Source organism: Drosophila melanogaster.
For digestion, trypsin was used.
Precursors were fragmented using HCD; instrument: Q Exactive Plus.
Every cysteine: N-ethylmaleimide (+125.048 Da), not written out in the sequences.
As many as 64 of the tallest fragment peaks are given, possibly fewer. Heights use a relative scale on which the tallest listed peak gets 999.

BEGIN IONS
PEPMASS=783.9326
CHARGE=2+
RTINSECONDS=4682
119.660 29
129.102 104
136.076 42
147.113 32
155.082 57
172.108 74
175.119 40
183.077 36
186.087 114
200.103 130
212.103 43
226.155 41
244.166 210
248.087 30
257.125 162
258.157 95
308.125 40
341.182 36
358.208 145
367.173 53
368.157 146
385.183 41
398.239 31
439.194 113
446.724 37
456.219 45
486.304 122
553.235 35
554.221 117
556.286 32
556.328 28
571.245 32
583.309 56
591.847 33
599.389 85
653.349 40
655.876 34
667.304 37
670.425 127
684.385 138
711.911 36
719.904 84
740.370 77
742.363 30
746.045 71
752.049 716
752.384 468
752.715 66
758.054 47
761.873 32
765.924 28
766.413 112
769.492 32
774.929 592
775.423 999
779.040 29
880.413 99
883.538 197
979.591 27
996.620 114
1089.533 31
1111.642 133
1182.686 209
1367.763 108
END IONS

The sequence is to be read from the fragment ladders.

Precursor (2+) at m/z 783.9326: neutral mass 1565.851 Da.

Start at 19.018 (water plus a proton) and follow the y series from the C-terminus:
y1 147.113: +128.095 = K
y2 244.166: +97.053 = P
y3 358.208: +114.042 = N
y4 486.304: +128.096 = K
y5 599.389: +113.085 = L/I
y6 670.425: +71.036 = A
y7 769.492: +99.067 = V
y8 883.538: +114.046 = N
y9 996.620: +113.082 = L/I
y10 1111.642: +115.022 = D
y11 1182.686: +71.044 = A
y13 1367.763: +185.077 = a mass that would fit A + N, or G + Q
Subtracting the last y ion from MH+: 199.09 = a mass that would fit A + Q

b ladder as read from the N-terminus, with a proton (1.007) as the base:
b2 200.103: +199.096 = a mass that would fit A + Q
b3 257.125: +57.022 = G
b4 385.183: +128.058 = Q
b5 456.219: +71.036 = A
b6 571.245: +115.026 = D

Partial sequence: <gap 199.096>GQADLNVALKNPK. I and L are not distinguished.

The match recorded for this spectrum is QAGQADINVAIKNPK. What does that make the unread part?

Gap 199.096 -> QA (199.096)
The peptide's calculated mass is 1565.853 Da.

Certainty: 0.99
Matched peaks: y1 (147.113); y2 (244.166); y3 (358.208); y4 (486.304); y5 (599.389); y6 (670.425); y7 (769.492); y8 (883.538); y9 (996.620); y10 (1111.642); y10 2+ (556.328); y11 (1182.686); y11 2+ (591.847); y12 2+ (655.876); y13 (1367.763); y13 2+ (684.385); y14 2+ (719.904); b2 (200.103); b3 (257.125); b4 (385.183); b5 (456.219); b6 (571.245); y1-H2O (129.102); y2-H2O (226.155); y3-NH3 (341.182); y9-NH3 (979.591); b2-NH3 (183.077); b4-H2O (367.173); b4-NH3 (368.157); b5-NH3 (439.194); b6-H2O (553.235); b6-NH3 (554.221); b7-NH3 (667.304); b9-NH3 (880.413); b13-H2O 2+ (653.349); a2 (172.108); precursor-H2O 2+ (774.929); precursor-NH3 2+ (775.423); internal GQ (186.087); internal NP (212.103); internal INVA (398.239)